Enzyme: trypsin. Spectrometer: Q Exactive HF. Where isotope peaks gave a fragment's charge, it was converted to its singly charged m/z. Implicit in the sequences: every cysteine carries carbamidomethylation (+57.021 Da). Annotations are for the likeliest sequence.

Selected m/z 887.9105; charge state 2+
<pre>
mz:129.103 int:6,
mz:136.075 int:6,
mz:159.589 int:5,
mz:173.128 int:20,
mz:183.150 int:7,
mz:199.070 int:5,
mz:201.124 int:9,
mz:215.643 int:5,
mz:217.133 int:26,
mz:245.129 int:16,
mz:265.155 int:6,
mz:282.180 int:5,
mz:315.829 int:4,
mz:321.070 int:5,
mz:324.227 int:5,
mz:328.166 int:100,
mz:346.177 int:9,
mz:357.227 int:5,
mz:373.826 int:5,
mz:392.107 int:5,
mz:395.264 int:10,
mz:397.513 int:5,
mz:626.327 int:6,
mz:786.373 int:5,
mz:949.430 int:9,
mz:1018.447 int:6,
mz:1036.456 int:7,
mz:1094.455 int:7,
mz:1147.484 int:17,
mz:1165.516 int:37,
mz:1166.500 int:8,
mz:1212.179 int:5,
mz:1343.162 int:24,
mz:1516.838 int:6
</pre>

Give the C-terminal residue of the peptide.
Phenylalanine (F).

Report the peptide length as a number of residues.
Its length is 15 residues.

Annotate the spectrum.
y2: 265.155
b3: 282.180
b4: 395.264
b6: 626.327
b7: 786.373
b8: 949.430
b9: 1036.456
b10: 1165.516
b9-H2O: 1018.447
b10-H2O: 1147.484
PIL internal: 324.227
PFT-H2O internal: 328.166
PFT internal: 346.177
ACC internal: 392.107
imm Y: 136.075

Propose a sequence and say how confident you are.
{"APILACCYSEPFTVF": 0.99}

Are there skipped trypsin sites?
There are none.